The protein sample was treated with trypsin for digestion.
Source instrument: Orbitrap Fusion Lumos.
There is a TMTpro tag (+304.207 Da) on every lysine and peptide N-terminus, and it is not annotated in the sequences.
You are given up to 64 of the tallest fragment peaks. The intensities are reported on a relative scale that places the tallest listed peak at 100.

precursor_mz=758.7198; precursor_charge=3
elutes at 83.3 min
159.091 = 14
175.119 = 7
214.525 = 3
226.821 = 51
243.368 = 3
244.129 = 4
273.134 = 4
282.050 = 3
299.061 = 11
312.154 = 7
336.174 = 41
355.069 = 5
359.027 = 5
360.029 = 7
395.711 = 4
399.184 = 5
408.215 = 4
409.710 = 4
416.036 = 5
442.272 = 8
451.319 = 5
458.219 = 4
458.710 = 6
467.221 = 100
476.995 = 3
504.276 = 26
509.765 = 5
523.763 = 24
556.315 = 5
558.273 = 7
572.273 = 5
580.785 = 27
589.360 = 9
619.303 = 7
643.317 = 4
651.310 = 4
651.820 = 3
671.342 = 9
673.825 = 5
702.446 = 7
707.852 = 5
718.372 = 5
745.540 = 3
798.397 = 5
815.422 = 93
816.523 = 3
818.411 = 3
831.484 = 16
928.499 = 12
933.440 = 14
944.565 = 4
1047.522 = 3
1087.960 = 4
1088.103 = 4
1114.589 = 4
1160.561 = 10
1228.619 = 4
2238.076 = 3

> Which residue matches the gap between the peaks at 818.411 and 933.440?
The gap equals 115.029 and corresponds to aspartate (D), which has a residue mass of 115.027.

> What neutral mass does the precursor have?
Mass (neutral) 2273.138 Da, computed as (m/z − 1.00728) × 3.

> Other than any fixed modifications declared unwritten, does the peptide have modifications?
No reportable modification.

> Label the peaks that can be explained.
175.119 -> y1, 504.276 -> y4, 619.303 -> y5, 718.372 -> y6, 815.422 -> y7, 408.215 -> y7^2+, 928.499 -> y8, 1114.589 -> y9, 1228.619 -> y10, 442.272 -> b1, 556.315 -> b2, 671.342 -> b3, 336.174 -> b3^2+, 818.411 -> b4, 409.710 -> b4^2+, 933.440 -> b5, 467.221 -> b5^2+, 523.763 -> b6^2+, 1160.561 -> b7, 580.785 -> b7^2+, 673.825 -> b8^2+, 244.129 -> y4-NH3^2+, 798.397 -> y7-NH3, 458.219 -> b5-H2O^2+, 458.710 -> b5-NH3^2+, 572.273 -> b7-NH3^2+, 312.154 -> internal PVD, 399.184 -> internal PVDS, 159.091 -> W immonium

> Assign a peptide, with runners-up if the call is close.
HNDFDLNWIPVDSIER - 99%

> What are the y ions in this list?
y1, y4, y5, y6, y7, y8, y9 and y10.

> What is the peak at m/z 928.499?
Peak at m/z 928.499, assigned y8: the last 8 residues (IPVDSIER), charge 1+.